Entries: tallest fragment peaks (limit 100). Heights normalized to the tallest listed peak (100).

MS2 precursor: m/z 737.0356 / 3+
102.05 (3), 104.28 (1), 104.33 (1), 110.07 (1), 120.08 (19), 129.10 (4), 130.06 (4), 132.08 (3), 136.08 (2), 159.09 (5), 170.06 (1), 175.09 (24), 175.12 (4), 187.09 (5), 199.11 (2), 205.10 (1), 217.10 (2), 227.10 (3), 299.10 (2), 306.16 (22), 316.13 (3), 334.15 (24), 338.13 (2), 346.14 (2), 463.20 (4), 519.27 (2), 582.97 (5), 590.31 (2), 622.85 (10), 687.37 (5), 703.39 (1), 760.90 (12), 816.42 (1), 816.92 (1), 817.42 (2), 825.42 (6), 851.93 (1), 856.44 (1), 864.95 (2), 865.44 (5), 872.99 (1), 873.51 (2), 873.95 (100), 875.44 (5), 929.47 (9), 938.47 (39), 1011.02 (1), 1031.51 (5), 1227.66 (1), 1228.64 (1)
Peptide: FWEPEFEGTRLNLAGWTR
Estimated confidence: confident
Modifications: none
Theoretical neutral mass: 2208.0752 Da
Mass error: +4.4 ppm
Backbone bonds with an ion: 12 of 17
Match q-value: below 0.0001
Protein's organism: Akkermansia muciniphila
Observed mass: 2208.085 Da
Residues whose order the peaks leave open: G8-L11, G15-T17
Assignments: y15²⁺ = 873.95, y16²⁺ = 938.47, b2 = 334.15, a2 = 306.16, imm F = 120.08, y13²⁺ = 760.90, y11²⁺ = 622.85, y16-H2O²⁺ = 929.47, y14²⁺ = 825.42, y17²⁺ = 1031.51, y12²⁺ = 687.37, y15³⁺ = 582.97, y15-NH3²⁺ = 865.44, imm W = 159.09, b3 = 463.20, y1 = 175.12, imm E = 102.05, WE internal = 316.13, EP internal = 227.10, y4 = 519.27, y7 = 817.42, y5 = 590.31, y15-H2O²⁺ = 864.95, EP-CO internal = 199.11, y14-NH3²⁺ = 816.92, y11-NH3 = 1227.66, y6 = 703.39, y14-H2O²⁺ = 816.42

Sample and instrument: Source species: Akkermansia muciniphila ATCC BAA-835. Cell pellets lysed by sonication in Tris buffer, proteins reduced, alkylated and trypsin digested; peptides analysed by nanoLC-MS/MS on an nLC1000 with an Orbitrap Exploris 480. Sample details: strain: MucT (ATCC BAA-835); material: cells; medium: basal medium; treatment: vehicle control; time: 21 h. Digestion: trypsin. Tandem mass spectra were obtained on Orbitrap Exploris 480 by means of HCD fragmentation.